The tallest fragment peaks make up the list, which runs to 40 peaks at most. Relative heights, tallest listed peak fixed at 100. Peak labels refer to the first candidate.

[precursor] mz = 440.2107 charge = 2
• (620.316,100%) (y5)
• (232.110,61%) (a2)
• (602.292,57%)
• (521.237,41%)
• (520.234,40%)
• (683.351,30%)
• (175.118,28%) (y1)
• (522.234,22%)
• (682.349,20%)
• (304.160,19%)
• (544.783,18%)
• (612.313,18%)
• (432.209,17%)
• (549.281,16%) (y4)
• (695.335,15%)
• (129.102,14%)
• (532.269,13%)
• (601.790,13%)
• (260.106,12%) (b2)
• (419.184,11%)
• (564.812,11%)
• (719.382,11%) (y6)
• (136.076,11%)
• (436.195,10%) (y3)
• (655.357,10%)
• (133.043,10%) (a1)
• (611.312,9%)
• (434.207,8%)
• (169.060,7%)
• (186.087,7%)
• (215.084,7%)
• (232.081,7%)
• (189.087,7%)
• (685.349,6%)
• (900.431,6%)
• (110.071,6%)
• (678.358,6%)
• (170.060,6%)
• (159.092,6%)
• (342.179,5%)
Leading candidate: C[Carbamidomethyl]VALC[Carbamidomethyl]TR, firm
Elemental formula: C34H62N12O11S2
Calculated mass: 878.4102 Da
Error: -3.9 ppm
Matched intensity: 34%
Backbone bonds with an ion: 5 of 6
Source protein: Bone marrow proteoglycan (PRG2, P13727)
Taxon: Homo sapiens
Precursor neutral mass: 878.407 Da

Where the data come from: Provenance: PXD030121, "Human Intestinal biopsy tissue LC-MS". Source species: Homo sapiens. Sample details: material: colon biopsy tissue; clinical group: severe ulcerative colitis; treatment: none (no infliximab history). Enzyme used for proteolysis: trypsin. Mass spectrometer: Orbitrap Exploris 480. Fragmentation method: HCD.